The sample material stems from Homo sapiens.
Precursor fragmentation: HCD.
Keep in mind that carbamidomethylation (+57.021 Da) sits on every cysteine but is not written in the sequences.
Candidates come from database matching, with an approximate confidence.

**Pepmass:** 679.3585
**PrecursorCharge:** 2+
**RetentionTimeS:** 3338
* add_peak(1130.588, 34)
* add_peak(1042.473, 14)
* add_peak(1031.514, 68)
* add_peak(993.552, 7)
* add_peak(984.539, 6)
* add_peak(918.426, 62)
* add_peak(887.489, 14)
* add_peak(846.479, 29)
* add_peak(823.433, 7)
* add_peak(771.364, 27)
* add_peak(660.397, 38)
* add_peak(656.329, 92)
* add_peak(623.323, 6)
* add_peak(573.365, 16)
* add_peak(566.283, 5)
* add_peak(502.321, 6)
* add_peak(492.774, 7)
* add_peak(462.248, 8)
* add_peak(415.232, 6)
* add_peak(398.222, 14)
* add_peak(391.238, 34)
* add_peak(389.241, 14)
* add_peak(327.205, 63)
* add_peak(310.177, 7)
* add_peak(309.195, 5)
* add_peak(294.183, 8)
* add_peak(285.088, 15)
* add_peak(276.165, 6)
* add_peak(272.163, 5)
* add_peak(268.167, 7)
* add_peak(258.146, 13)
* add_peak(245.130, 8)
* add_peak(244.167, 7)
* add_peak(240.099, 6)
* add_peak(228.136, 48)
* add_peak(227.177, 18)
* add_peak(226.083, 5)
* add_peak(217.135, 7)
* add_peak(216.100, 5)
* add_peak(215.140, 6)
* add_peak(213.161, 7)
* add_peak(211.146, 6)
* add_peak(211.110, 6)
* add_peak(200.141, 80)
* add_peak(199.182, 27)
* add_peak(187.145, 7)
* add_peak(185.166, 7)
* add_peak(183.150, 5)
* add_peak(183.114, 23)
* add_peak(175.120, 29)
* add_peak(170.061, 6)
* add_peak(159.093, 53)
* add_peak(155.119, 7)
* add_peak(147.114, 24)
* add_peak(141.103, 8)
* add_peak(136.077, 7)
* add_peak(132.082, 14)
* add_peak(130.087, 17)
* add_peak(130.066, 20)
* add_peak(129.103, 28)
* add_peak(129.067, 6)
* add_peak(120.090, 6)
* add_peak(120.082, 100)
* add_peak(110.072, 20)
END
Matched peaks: 175.120 is y1+, 276.165 is y2+, 462.248 is y3+, 656.329 is y5+, 771.364 is y6+, 918.426 is y7+, 1031.514 is y8+, 1130.588 is y9+, 228.136 is b2+, 327.205 is b3+, 211.110 is b2-NH3+, 309.195 is b3-H2O+, 310.177 is b3-NH3+, 200.141 is a2+, 185.166 is LV-CO internal, 213.161 is LV internal, 110.072 is H immonium, 120.082 is F immonium, 159.093 is W immonium
Putative peptide: NLVLFN[Deamidated]GHWTR (firm, 99%)
PTMs: deamidation on N6
Formula: C63H92N18O16
Cleavages seen: 8 of 10
Protein match: Calpain-8 (CAPN8, A6NHC0)
Location: 357-367
Organism: Homo sapiens
Neutral mass: 1356.702 Da